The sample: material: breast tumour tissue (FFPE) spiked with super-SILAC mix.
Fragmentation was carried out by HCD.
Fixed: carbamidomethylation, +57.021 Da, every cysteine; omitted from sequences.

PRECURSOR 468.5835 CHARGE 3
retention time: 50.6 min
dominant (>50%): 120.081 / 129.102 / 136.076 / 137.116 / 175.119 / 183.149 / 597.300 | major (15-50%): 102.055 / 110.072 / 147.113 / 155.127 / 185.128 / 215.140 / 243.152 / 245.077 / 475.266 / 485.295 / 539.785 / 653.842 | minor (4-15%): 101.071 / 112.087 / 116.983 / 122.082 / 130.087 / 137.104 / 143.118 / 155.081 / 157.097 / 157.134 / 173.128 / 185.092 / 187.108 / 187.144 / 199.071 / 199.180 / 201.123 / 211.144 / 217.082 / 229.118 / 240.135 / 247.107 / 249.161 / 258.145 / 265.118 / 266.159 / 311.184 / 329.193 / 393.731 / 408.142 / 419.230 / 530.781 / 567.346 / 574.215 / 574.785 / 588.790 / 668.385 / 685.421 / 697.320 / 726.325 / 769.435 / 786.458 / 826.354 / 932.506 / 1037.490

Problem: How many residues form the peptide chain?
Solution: A total of 12 residues.

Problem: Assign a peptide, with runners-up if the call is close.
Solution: PIDEYTTVPGRR 99%

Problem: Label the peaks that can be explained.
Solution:
102.06	immonium E
112.09	immonium R-17
136.08	immonium Y
155.08	int PG
173.13	int TV-28
175.12	y1
183.15	a2
201.12	int TV
211.14	b2
217.08	int DE-28
229.12	int ID
243.15	y4^2
245.08	int DE
247.11	int YT-18
265.12	int YT
311.18	int PGR
393.73	y7^2
408.14	int DEY
475.27	y8^2
485.30	y4
530.78	y9-18^2
539.79	y9^2
588.79	y10-17^2
597.30	y10^2
653.84	y11^2
668.39	y6-17
769.44	y7-17
786.46	y7

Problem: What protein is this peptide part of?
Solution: Collagen alpha-1(XII) chain (COL12A1, Q99715), residues 2066 to 2077.